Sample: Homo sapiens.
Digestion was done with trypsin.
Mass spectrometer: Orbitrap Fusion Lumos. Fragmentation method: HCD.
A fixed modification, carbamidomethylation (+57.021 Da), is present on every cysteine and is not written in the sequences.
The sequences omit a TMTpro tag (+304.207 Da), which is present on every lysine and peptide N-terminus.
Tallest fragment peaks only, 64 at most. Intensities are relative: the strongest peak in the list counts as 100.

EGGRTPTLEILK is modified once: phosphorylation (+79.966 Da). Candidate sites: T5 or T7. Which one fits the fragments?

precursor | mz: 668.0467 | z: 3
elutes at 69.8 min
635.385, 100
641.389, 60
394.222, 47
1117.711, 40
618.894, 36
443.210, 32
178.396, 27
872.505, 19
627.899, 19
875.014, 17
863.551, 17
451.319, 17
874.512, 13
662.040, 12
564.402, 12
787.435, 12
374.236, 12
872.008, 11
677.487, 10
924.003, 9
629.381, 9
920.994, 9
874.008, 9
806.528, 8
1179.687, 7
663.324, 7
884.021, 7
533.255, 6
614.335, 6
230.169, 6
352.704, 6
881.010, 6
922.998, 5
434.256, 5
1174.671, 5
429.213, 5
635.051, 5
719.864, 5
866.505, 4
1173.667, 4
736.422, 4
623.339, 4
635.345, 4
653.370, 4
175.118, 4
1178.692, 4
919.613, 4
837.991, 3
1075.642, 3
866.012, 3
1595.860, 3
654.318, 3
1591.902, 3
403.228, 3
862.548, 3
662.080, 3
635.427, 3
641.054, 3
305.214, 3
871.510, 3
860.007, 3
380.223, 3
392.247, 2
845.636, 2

There is a fit between b5^2 at 443.210 and y7 at 1117.711 and T5, and none between b5^2 at 443.210 and y7 at 1117.711 and T7. Site = T5; peptide = EGGRT[+79.9663]PTLEILK.

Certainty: high
Annotation: 305.214 cleaved tag, 352.704 b4^2, 394.222 b5-H3PO4^2, 434.256 b1, 443.210 b5^2, 451.319 y1, 533.255 b7-H2O^2, 564.402 y2, 614.335 b9-H3PO4^2, 635.385 precursor-H3PO4^3, 654.318 b9-H2O^2, 662.040 precursor-H2O^3, 663.324 b9^2, 677.487 y3, 719.864 b10^2, 787.435 b5-H3PO4, 806.528 y4, 919.613 y5, 1117.711 y7